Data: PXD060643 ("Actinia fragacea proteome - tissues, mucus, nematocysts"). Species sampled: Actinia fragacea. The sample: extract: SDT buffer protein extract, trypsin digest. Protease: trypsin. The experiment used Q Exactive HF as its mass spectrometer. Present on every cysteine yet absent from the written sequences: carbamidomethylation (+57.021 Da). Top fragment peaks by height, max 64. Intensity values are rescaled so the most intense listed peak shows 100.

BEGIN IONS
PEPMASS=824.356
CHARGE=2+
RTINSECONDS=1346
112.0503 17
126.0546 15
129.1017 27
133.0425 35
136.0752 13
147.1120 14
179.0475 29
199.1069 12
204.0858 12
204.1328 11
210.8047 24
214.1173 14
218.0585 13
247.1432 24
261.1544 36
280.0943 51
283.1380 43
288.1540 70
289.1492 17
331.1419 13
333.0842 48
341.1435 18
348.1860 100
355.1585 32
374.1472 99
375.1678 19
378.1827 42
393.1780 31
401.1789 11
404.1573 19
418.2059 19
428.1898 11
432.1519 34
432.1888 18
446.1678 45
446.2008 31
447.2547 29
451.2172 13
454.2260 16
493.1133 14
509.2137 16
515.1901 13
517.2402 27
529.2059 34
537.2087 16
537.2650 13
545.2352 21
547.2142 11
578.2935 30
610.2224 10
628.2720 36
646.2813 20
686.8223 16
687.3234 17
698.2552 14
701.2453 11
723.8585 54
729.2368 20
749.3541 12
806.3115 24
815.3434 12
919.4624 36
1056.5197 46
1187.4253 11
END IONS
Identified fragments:
| m/z | ion |
|---|---|
| 129.1017 | y1-H2O+ |
| 133.0425 | a1+ |
| 147.1120 | y1+ |
| 204.1328 | y2+ |
| 261.1544 | y3+ |
| 331.1419 | int(GLC) |
| 333.0842 | b3+ |
| 348.1860 | y4+ |
| 432.1519 | int(DGCV) |
| 493.1133 | b4+ |
| 578.2935 | y11++ |
| 686.8223 | y13++ |
| 687.3234 | y13++ iso1 |
| 701.2453 | a6+ |
| 729.2368 | b6+ |
| 749.3541 | y7+ |
| 815.3434 | precursor-H2O++ |
| 919.4624 | y9+ |
| 1056.5197 | y10+ |
| 1187.4253 | b10+ |
Putative peptide: CDGCVHGLCQISGGK
Conf.: very high, 99%
Close rivals: none close
Mods: only the fixed ones
Calculated mass: 1646.6963 Da
Bond coverage: 11 of 14